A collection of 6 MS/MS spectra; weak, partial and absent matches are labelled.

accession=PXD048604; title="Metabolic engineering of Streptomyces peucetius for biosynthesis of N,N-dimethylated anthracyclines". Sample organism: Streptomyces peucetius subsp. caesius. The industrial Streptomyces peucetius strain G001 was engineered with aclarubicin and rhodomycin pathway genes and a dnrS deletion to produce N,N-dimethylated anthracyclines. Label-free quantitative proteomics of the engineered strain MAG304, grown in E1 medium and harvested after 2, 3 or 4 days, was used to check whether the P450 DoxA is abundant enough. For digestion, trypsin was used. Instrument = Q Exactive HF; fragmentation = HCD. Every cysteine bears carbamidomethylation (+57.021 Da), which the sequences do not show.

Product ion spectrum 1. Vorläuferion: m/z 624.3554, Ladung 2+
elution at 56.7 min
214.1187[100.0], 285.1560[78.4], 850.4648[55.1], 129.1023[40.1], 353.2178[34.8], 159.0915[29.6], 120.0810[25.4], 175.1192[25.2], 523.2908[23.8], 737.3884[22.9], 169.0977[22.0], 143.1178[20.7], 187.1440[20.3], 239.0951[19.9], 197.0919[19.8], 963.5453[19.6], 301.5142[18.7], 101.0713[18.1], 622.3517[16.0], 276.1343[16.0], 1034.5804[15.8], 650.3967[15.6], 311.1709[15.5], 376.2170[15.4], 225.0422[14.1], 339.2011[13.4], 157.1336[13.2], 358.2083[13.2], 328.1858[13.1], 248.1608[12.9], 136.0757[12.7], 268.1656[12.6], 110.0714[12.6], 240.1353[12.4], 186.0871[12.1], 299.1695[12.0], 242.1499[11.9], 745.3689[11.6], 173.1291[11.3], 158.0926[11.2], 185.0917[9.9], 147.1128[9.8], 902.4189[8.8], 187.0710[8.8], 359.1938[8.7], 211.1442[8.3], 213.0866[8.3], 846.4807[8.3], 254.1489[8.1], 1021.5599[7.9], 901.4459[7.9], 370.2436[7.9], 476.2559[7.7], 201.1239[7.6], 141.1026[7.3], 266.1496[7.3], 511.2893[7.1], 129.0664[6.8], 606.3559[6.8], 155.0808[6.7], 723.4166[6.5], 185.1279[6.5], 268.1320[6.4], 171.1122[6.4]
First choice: VNAILDVFQTK 99%
Calculated mass: 1246.6921 Da; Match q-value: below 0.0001; Protein's organism: Streptomyces peucetius; Order taken from the database: V1-N2
Peak labels: 214.12 = b2 | 285.16 = b3 | 850.46 = y7 | 129.10 = y1-H2O | 120.08 = imm(F) | 523.29 = y4 | 737.39 = y6 | 197.09 = b2-NH3 | 963.55 = y8 | 101.07 = imm(Q) | 622.35 = y5 | 276.13 = internal-FQ | 1034.58 = y9 | 376.22 = y3 | 157.13 = internal-AI-CO | 358.21 = y3-H2O | 328.19 = internal-LDV | 248.16 = y2 | 186.09 = internal-NA | 299.17 = internal-NAI | 158.09 = internal-NA-CO | 147.11 = y1 | 359.19 = y3-NH3 | 185.13 = internal-AI | 268.13 = b3-NH3

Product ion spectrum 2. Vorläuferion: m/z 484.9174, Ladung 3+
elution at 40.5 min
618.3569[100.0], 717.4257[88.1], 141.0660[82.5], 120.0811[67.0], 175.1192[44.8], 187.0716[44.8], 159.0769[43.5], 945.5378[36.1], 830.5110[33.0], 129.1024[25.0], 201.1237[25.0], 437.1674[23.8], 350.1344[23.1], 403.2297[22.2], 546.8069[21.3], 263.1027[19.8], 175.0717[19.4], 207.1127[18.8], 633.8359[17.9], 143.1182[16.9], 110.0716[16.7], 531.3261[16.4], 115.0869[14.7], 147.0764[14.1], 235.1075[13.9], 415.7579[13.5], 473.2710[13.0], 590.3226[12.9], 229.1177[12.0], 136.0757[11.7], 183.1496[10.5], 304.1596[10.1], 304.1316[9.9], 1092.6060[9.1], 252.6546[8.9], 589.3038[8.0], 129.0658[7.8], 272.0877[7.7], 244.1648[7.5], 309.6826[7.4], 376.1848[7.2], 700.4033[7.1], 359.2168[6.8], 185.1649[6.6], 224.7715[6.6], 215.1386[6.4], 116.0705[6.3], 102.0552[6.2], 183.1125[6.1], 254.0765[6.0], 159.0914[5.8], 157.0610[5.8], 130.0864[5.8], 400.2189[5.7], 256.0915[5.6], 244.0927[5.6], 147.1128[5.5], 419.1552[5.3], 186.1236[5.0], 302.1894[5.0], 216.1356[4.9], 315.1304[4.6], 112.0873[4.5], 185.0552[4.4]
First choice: ADSSFDIVSKVER 99%
Calculated mass: 1451.7256 Da; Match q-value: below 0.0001; Protein's organism: Streptomyces peucetius; Order taken from the database: A1-D2
Peak labels: 618.36 = y5 | 717.43 = y6 | 120.08 = imm(F) | 175.12 = y1 | 187.07 = b2 | 159.08 = a2 | 945.54 = y8 | 830.51 = y7 | 201.12 = internal-DI-CO | 437.17 = internal-DSSF | 350.13 = internal-SFD | 403.23 = y3 | 546.81 = y9²⁺ | 263.10 = internal-FD | 175.07 = internal-SS | 207.11 = internal-SF-CO | 633.84 = y11²⁺ | 531.33 = y4 | 147.08 = internal-SS-CO | 235.11 = internal-SF | 415.76 = y7²⁺ | 473.27 = y8²⁺ | 590.32 = y10²⁺ | 229.12 = internal-DI | 304.16 = y2 | 1092.61 = y9 | 309.68 = y5²⁺ | 376.18 = internal-FDI | 700.40 = y6-NH3 | 359.22 = y6²⁺ | 102.06 = imm(E) | 157.06 = internal-SS-H2O | 256.09 = b3-H2O | 216.14 = internal-SK | 112.09 = imm(R-NH3)

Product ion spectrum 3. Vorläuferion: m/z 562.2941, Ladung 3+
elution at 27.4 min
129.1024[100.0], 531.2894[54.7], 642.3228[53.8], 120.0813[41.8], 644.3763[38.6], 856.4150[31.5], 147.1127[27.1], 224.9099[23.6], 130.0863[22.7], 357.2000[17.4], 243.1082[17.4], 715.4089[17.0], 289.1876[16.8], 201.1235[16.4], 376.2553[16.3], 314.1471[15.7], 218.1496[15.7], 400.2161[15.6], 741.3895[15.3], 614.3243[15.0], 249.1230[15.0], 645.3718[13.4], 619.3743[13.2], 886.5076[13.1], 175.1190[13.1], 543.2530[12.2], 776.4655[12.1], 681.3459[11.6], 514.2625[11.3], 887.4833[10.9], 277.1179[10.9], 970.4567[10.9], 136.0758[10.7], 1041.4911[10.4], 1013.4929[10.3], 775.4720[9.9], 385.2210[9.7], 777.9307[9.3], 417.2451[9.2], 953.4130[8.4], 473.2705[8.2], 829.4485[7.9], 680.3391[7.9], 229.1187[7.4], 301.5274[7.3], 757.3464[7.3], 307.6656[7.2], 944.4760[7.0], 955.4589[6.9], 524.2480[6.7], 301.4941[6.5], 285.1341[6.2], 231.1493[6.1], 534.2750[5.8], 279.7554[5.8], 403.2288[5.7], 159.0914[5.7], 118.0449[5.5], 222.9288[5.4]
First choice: VERQEVDNALNQAAK 99%
Calculated mass: 1683.8540 Da; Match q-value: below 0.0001; Protein's organism: Streptomyces peucetius; Order taken from the database: V1-E2, Q4-E5
Peak labels: 129.10 = y1-H2O | 531.29 = y5 | 642.32 = b5 | 644.38 = y6 | 856.42 = b7 | 147.11 = y1 | 130.09 = y1-NH3 | 243.11 = internal-NQ | 715.41 = y7 | 289.19 = y3 | 201.12 = a2 | 314.15 = internal-NQA | 218.15 = y2 | 400.22 = y4-NH3 | 741.39 = b6 | 614.32 = a5 | 543.25 = internal-ERQE | 514.26 = y5-NH3 | 970.46 = b8 | 1041.49 = b9 | 385.22 = b3 | 417.25 = y4 | 829.45 = y8 | 229.12 = b2 | 944.48 = y9

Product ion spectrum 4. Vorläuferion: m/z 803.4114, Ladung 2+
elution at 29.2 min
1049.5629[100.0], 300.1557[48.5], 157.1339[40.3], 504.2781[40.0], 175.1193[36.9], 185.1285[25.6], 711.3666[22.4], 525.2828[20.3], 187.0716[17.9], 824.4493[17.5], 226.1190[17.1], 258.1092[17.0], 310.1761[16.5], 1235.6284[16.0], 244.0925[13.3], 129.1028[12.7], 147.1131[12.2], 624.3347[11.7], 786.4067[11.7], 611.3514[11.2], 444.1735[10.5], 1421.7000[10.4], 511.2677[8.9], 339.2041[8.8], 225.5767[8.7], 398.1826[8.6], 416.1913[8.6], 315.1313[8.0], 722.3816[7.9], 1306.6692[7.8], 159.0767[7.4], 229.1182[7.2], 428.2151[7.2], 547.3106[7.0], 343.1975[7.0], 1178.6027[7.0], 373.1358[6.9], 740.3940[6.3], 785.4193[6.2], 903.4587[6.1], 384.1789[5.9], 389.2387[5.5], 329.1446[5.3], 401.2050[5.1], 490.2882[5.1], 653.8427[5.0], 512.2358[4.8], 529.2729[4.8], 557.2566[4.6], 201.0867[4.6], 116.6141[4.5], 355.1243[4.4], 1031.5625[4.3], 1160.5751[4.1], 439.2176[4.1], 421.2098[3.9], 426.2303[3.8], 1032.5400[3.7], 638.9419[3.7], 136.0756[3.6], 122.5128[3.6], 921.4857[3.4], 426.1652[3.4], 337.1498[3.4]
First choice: ALDAGEPQISGKEYK 70%; or ALDAGEPQLSGKEYK 25%
Peak labels (top candidate): 1049.56 = y9 | 300.16 = b3 | 157.13 = a2 | 185.13 = b2 | 711.37 = y6 | 525.28 = y9²⁺ | 187.07 = internal-DA | 824.45 = y7 | 226.12 = internal-PQ | 258.11 = internal-AGE | 310.18 = y2 | 1235.63 = y11 | 244.09 = internal-DAG | 129.10 = y1-H2O | 147.11 = y1 | 624.33 = y5 | 611.35 = internal-PQISGK | 1421.70 = y13 | 339.20 = internal-PQI | 1306.67 = y12 | 159.08 = internal-DA-CO | 229.12 = internal-LD | 428.22 = b5 | 1178.60 = y10 | 373.14 = internal-DAGE | 653.84 = y12²⁺ | 557.26 = b6 | 1031.56 = y9-H2O | 439.22 = y3 | 421.21 = y3-H2O | 1032.54 = y9-NH3 | 136.08 = imm(Y)

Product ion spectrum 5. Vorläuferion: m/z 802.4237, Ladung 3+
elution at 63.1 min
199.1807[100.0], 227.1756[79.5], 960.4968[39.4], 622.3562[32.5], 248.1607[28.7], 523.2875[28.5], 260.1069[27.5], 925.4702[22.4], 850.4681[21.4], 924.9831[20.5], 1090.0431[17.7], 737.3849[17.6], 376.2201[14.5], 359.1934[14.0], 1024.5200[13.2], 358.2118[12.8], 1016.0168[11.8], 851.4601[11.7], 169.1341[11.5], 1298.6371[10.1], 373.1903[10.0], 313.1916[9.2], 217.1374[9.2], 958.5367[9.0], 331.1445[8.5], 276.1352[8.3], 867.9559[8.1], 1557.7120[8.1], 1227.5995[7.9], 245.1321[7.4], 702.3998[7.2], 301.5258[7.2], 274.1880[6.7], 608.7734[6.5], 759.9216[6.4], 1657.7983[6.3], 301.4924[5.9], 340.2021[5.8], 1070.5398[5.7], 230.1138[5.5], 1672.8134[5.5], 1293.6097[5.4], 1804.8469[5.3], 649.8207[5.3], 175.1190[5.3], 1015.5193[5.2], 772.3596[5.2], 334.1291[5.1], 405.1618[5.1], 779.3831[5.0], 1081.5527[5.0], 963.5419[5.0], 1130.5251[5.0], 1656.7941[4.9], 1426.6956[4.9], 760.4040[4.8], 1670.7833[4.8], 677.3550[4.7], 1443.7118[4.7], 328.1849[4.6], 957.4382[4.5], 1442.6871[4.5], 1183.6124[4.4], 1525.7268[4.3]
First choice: ILMQANSEDRVNAILDVFQTK 99%
Calculated mass: 2404.2420 Da; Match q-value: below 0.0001; Protein's organism: Streptomyces peucetius; Order taken from the database: S7-E8, R10-A13, T20-K21
Peak labels: 199.18 = a2 | 227.18 = b2 | 960.50 = y17²⁺ | 622.36 = y5 | 248.16 = y2 | 523.29 = y4 | 260.11 = internal-MQ | 850.47 = y7 | 924.98 = y16²⁺ | 1090.04 = y19²⁺ | 737.38 = y6 | 376.22 = y3 | 359.19 = y3-NH3 | 1024.52 = y18²⁺ | 358.21 = b3 | 1016.02 = y18-NH3²⁺ | 373.19 = internal-LMQ | 217.14 = internal-LM-CO | 331.14 = internal-MQA | 276.14 = internal-FQ | 867.96 = y15²⁺ | 245.13 = internal-LM | 702.40 = y12²⁺ | 759.92 = y13²⁺ | 340.20 = b3-H2O | 1070.54 = b19-H2O²⁺ | 230.11 = internal-QT | 1015.52 = b18²⁺ | 963.54 = y8 | 328.18 = internal-LDV | 1442.69 = b13

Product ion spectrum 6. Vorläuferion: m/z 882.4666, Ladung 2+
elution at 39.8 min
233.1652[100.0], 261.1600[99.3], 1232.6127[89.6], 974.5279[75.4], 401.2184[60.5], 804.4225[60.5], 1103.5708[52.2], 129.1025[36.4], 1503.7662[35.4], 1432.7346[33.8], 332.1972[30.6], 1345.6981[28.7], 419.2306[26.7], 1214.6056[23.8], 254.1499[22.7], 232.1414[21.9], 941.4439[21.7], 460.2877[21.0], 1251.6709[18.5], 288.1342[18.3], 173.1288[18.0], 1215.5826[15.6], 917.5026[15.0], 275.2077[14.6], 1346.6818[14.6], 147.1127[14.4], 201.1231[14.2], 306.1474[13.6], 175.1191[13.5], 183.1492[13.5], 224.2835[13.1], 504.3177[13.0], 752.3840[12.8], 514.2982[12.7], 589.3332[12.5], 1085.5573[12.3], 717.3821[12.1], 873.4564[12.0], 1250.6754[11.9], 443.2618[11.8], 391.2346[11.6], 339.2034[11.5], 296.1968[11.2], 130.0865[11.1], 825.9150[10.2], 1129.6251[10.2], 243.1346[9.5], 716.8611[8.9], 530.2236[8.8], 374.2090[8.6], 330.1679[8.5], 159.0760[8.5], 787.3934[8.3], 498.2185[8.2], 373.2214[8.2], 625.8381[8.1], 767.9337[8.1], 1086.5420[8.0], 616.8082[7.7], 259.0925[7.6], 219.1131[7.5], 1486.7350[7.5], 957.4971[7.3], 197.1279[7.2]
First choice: IFASIEEGISQENAKK 99%
Calculated mass: 1762.9101 Da; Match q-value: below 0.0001; Protein's organism: Streptomyces peucetius; Order taken from the database: S10-Q11, N13-A14
Peak labels: 233.17 = a2 | 261.16 = b2 | 1232.61 = y11 | 974.53 = y9 | 401.22 = b4-H2O | 804.42 = y7 | 1103.57 = y10 | 129.10 = y1-H2O | 1503.77 = y14 | 1432.73 = y13 | 332.20 = b3 | 1345.70 = y12 | 419.23 = b4 | 1214.61 = y11-H2O | 460.29 = y4 | 288.13 = internal-FAS-H2O | 173.13 = internal-SI-CO | 1215.58 = y11-NH3 | 917.50 = y8 | 275.21 = y2 | 147.11 = y1 | 201.12 = internal-SI | 306.15 = internal-FAS | 752.38 = y14²⁺ | 514.30 = b5-H2O | 589.33 = y5 | 1085.56 = y10-H2O | 873.46 = parent-H2O²⁺ | 443.26 = y4-NH3 | 391.23 = a4 | 130.09 = y1-NH3 | 825.92 = y15²⁺ | 243.13 = internal-IE | 716.86 = y13²⁺ | 330.17 = internal-SIE | 159.08 = internal-AS | 787.39 = y7-NH3 | 1086.54 = y10-NH3 | 616.81 = y11²⁺ | 259.09 = internal-EE | 219.11 = internal-FA | 1486.74 = y14-NH3 | 957.50 = y9-NH3